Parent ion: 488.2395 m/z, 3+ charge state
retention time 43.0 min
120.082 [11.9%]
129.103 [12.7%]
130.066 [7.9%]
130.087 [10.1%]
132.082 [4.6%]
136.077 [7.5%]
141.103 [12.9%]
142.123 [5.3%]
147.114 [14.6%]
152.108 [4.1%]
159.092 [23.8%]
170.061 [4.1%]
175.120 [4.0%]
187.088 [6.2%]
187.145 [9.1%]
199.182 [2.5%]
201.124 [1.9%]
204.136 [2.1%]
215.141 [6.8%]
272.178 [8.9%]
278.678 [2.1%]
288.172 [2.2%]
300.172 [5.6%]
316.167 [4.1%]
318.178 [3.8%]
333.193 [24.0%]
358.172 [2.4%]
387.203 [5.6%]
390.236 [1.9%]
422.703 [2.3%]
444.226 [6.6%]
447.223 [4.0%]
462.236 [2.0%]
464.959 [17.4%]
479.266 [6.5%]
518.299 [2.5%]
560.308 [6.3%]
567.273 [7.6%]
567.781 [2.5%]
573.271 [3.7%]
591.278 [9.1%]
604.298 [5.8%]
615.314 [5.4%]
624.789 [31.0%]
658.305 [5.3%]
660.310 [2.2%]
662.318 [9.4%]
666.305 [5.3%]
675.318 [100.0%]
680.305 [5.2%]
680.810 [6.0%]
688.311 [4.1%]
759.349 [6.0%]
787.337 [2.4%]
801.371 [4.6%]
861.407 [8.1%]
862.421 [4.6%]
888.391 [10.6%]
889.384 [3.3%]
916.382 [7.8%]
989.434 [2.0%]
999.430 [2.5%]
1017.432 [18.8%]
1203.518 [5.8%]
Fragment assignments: {"y10(2+)": 675.32, "y9(2+)": 624.79, "y2": 333.19, "immonium W": 159.09, "y1": 147.11, "y1-H2O": 129.10, "y1-NH3": 130.09, "y5": 662.32, "a2": 187.15, "y4": 591.28, "y8(2+)": 567.27, "b2": 215.14, "y3-H2O": 444.23, "b5": 615.31, "y10-H2O(2+)": 666.31, "y2-NH3": 316.17, "y4-H2O": 573.27, "y3": 462.24}
Hits:
- LTDREWAEEWK, 0.99
Matched intensity: 53%; Cleavages seen: 9 of 10; Source protein: Protein CBFA2T1 (RUNX1T1, Q06455); Location: 345-355; Order not fixed by the main ion series: R4-E5

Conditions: The sample was sourced from Homo sapiens. For digestion, trypsin was used. These are HCD spectra.